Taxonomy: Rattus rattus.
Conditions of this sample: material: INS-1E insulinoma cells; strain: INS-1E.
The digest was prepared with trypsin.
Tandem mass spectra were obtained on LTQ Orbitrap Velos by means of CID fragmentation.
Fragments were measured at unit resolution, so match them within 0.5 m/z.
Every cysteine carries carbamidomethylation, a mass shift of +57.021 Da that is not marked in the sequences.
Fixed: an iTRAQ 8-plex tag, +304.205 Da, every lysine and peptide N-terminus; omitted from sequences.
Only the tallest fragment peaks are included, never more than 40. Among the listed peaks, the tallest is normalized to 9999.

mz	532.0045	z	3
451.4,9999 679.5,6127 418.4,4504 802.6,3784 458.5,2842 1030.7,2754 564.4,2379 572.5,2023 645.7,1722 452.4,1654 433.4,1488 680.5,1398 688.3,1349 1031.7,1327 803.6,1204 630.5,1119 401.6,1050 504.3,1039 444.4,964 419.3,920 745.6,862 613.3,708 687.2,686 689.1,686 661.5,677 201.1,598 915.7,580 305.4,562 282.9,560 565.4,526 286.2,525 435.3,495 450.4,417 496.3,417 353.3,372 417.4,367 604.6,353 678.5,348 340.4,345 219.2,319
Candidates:
#1 IVLN[Deamidated]GIDLK [0.98]
Mods: deamidation on N4
Formula: C59[13C]14H128N16[15N]2O20
Calculated mass: 1592.9963 Da
Share of listed intensity explained: 78%
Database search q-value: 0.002
Protein: UDP-N-acetylglucosamine--peptide N-acetylglucosaminyltransferase 110 kDa subunit (Ogt, P56558)
Residues: 724-732
Fragment annotation: 282.9 is y2++; 340.4 is y3++; 418.4 is b1; 419.3 is b1 13C; 433.4 is y1-H2O; 451.4 is y1; 452.4 is y1 13C; 458.5 is b6++; 564.4 is y2; 565.4 is y2 13C; 572.5 is b8++; 630.5 is b3; 661.5 is y3-H2O; 679.5 is y3; 680.5 is y3 13C; 745.6 is b4; 802.6 is b5; 803.6 is b5 13C; 915.7 is b6; 1030.7 is b7; 1031.7 is b7 13C